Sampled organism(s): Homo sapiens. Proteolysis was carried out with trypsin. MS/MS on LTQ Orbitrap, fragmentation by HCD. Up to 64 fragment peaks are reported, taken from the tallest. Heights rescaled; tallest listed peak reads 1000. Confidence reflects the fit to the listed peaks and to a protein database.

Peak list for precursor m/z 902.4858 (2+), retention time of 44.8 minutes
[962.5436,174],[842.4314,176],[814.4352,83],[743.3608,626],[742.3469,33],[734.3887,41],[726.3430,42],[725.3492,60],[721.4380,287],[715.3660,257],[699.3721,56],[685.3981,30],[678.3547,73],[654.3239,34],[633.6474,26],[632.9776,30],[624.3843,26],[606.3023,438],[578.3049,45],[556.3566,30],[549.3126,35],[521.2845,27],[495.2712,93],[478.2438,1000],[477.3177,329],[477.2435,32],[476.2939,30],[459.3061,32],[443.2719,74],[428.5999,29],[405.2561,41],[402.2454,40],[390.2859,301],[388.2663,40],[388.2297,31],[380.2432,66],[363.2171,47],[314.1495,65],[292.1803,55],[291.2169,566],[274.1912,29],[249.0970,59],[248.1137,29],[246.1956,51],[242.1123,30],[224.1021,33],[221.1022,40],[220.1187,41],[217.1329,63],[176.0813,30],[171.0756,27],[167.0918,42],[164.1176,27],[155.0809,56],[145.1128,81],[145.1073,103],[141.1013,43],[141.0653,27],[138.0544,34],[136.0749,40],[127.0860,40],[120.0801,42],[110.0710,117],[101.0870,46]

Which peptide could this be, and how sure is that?
1. (itraq4)-FADQHVPGSPFSVK(itraq4) - 0.99

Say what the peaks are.
110.0710  immonium H
120.0801  immonium F
127.0860  int PG-CO
155.0809  int PG
224.1021  int PGS-H2O
242.1123  int PGS
274.1912  y1-NH3
291.2169  y1
292.1803  b1
363.2171  b2
390.2859  y2
459.3061  y3-H2O
477.3177  y3
478.2438  b3
578.3049  a4
606.3023  b4
624.3843  y4
715.3660  a5
721.4380  y5
725.3492  b5-H2O
726.3430  b5-NH3
743.3608  b5
814.4352  a6
842.4314  b6
962.5436  y8

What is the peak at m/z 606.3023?
Assignment for m/z 606.3023: b4, i.e. the first 4 residues (FADQ), charge 1+.

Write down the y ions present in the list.
y1, y2, y3, y4, y5 and y8.

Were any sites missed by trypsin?
The peptide contains none.